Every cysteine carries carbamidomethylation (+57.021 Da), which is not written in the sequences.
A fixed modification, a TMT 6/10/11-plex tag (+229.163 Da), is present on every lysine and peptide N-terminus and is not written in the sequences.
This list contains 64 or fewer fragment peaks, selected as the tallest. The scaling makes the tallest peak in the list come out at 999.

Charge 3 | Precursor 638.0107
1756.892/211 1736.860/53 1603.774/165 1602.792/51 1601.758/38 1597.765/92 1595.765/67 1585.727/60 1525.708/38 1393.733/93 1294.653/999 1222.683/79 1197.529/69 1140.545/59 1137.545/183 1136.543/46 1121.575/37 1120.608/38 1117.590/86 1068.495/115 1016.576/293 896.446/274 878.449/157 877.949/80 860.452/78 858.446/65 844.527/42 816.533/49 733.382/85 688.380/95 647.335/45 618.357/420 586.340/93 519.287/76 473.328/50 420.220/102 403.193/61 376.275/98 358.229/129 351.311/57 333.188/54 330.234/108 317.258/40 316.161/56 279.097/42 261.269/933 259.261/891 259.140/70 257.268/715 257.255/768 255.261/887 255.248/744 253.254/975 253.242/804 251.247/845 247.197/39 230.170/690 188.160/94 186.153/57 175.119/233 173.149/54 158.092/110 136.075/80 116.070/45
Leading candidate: QKEGDYDVVSGTR
P(correct): 0.99
Molecular formula: C76[13C]8H136N20[15N]2O28
Share of listed intensity explained: 23%
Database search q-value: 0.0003
Observed mass: 1911.010 Da
Stretches of unproven order: G4-D5, G11-T12
Ion assignments: {"230.170": "cleaved tag", "618.357": "y6+", "1016.576": "b5+", "896.446": "y8+", "175.119": "y1+", "358.229": "b1+", "1068.495": "y10+", "158.092": "y1-NH3+", "330.234": "a1+", "420.220": "y4+", "1393.733": "b8+", "733.382": "y7+", "136.075": "immonium Y", "860.452": "b12-H2O++", "519.287": "y5+", "259.140": "y2-NH3+", "1197.529": "y11+", "403.193": "y4-NH3+", "316.161": "y3-NH3+", "333.188": "y3+", "816.533": "a3+", "844.527": "b3+"}

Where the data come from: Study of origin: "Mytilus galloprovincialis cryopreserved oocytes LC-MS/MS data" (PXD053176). Sample: Mytilus galloprovincialis. Protease for the digest: trypsin. The measurements were made on LTQ Orbitrap Elite.